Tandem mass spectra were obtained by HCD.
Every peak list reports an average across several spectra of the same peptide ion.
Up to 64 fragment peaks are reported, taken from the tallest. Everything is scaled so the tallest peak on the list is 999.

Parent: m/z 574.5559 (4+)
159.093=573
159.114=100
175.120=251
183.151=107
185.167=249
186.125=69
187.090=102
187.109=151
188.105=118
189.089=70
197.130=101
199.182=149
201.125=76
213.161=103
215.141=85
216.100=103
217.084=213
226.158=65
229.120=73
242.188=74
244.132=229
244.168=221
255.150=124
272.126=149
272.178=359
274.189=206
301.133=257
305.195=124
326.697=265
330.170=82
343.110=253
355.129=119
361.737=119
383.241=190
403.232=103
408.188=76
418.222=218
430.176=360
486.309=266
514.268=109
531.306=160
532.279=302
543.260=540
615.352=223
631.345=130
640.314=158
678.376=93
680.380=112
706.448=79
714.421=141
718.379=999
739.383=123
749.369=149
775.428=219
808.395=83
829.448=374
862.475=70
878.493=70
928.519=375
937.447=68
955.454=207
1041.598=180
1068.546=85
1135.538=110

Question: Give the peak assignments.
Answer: 244.168 y2+ +PK, 486.309 y5+ +GGK, 615.352 y6+ +E, 714.421 y7+ +V, 829.448 y8+ +D, 928.519 y9+ +V, 1041.598 y10+ +L, 301.133 b2+ +YH, 430.176 b3+ +E, 543.260 b4+ +L, 640.314 b5+ +P, 739.383 b6+ +V, 955.454 b8+ +SE, 1068.546 b9+ +L, 226.158 y2-H2O+, 937.447 b8-H2O+, 330.170 internal SEL, 514.268 internal WLVD, 159.093 immonium W

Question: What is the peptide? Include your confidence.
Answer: YHELPVSELWLVDVEGGKPK
Reliability: very strong